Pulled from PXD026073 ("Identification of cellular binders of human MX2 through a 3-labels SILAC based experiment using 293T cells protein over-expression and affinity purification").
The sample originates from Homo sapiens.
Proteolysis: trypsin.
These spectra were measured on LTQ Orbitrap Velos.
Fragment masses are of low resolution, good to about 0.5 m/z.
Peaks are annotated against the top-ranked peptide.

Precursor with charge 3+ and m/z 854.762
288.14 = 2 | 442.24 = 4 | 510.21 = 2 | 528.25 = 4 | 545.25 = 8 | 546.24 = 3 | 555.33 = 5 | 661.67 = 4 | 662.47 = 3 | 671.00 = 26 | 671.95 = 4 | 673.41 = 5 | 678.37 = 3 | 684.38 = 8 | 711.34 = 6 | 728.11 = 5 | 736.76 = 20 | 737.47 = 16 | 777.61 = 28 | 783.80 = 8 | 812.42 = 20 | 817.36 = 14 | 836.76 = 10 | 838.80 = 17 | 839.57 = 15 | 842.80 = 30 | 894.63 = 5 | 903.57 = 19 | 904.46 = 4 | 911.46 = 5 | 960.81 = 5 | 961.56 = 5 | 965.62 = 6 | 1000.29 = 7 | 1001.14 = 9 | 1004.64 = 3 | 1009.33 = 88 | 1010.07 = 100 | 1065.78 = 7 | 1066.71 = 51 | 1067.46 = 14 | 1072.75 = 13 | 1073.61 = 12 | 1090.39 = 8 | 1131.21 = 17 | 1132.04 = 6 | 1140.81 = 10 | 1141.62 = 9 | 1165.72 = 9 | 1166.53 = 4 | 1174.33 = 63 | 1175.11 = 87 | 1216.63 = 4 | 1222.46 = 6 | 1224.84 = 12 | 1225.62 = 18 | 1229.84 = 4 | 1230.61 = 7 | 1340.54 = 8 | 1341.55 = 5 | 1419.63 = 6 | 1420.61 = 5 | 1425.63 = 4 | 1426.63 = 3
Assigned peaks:
442.24 → y3 +NFR[Label:13C(6)]
555.33 → y4 +L
684.38 → y5 +E
812.42 → y6 +Q
911.46 → y7 +V
1340.54 → y12
671.00 → y12++
736.76 → y13++ +K[Label:2H(4)]
838.80 → y15++ +GF
903.57 → y16++ +E
1009.33 → y18++ +PD
1066.71 → y19++ +N
1131.21 → y20++ +E
1174.33 → y21++ +S
783.80 → y21+++
545.25 → b5
1090.39 → b10
1222.46 → b11 +K[Label:2H(4)]
1004.64 → b19++
1165.72 → y21-H2O++
777.61 → y21-H2O+++
528.25 → b5-NH3
817.36 → y22+++ or b16-H2O++
546.24 → b5 M+1
1341.55 → y12 M+1
Peptide call: ITSENPDEGFK[Label:2H(4)]PSSGTVQELNFR[Label:13C(6)]
Confidence: 0.99
Other candidates: none
Modifications: a SILAC label on K11 and a heavy SILAC label on R23
Formula: C104[13C]6H166[2H]4N30O40
Calculated monoisotopic mass: 2561.2643 Da
Intensity explained: 49%
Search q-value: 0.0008
Order taken from the database: I1-T2, P6-D7, G9-F10, P12-T16, N21-R23